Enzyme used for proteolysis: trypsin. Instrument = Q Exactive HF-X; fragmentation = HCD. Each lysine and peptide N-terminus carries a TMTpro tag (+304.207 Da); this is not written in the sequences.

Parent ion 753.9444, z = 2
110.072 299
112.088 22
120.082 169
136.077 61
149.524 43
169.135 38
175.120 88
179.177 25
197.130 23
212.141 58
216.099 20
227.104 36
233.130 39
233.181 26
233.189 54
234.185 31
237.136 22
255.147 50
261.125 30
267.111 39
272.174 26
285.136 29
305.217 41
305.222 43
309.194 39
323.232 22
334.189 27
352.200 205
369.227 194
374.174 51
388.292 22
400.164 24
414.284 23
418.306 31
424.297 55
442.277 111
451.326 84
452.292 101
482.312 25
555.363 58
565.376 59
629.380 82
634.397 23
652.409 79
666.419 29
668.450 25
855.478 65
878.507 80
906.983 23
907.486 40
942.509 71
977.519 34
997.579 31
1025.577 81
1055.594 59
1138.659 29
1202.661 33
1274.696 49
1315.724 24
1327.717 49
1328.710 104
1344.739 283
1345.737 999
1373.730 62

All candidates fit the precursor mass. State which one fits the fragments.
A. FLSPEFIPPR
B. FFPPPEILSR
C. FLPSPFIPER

It's A: FLSPEFIPPR.

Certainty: very strong
Peak identities: y(3)-NH3 = 352.200 | y(3) = 369.227 | imm. F = 120.082 | y(1) = 175.120 | y(5) = 629.380 | b(6) = 1025.577 | b(5) = 878.507 | b(3) = 652.409 | y(8) = 942.509 | y(7) = 855.478 | b(2) = 565.376 | y(9) = 1055.594 | PEF internal = 374.174 | y(2)-NH3 = 255.147 | intact tag = 305.217 | a(6) = 997.579 | b(7) = 1138.659 | y(2) = 272.174 | y(4) = 482.312 | b(3)-H2O = 634.397 | imm. R-NH3 = 112.088